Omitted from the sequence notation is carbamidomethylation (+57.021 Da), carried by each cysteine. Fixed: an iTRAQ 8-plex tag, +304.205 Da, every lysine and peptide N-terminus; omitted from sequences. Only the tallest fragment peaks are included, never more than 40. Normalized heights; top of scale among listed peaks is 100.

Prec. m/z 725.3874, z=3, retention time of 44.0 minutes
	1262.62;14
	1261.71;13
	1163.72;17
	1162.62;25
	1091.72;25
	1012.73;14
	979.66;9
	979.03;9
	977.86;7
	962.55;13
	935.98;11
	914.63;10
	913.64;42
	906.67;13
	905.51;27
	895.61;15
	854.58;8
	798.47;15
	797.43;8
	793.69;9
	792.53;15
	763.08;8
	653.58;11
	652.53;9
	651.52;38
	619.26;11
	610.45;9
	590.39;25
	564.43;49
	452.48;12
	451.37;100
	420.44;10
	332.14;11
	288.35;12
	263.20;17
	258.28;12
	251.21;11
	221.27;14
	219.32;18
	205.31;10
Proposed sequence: DAVDSLGEAVDM(+15.99)SIK 0.99
Mods: oxidation on M12
Chemical formula: C78[13C]14H156N22[15N]2O33S
Precursor error: +0.3 ppm
Explained intensity: 69%
Bonds covered: 11 of 14
Protein: BLOC-1-related complex subunit 6 (Borcs6, Q66H43)
Peak annotations:
	1262.62;14 (?)
	1261.71;13 (b10)
	1163.72;17 (b9 isotope)
	1162.62;25 (b9)
	1091.72;25 (b8)
	1012.73;14 (y6)
	979.66;9 (?)
	979.03;9 (?)
	977.86;7 (?)
	962.55;13 (b7)
	935.98;11 (?)
	914.63;10 (y5 isotope)
	913.64;42 (y5)
	906.67;13 (b6 isotope)
	905.51;27 (b6)
	895.61;15 (y5-H2O)
	854.58;8 (?)
	798.47;15 (y4)
	797.43;8 (?)
	793.69;9 (b5 isotope)
	792.53;15 (b5)
	763.08;8 (?)
	653.58;11 (?)
	652.53;9 (y3 isotope)
	651.52;38 (y3)
	619.26;11 (?)
	610.45;9 (?)
	590.39;25 (b3)
	564.43;49 (y2)
	452.48;12 (y1 isotope)
	451.37;100 (y1)
	420.44;10 (?)
	332.14;11 (?)
	288.35;12 (?)
	263.20;17 (?)
	258.28;12 (?)
	251.21;11 (?)
	221.27;14 (?)
	219.32;18 (?)
	205.31;10 (?)

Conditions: Taxonomy: Rattus rattus. Recorded for this sample: material: INS-1E insulinoma cells; strain: INS-1E. Cleaved with trypsin. Spectra from LTQ Orbitrap Velos, fragmentation method CID. Fragments were measured at unit resolution, so match them within 0.5 m/z.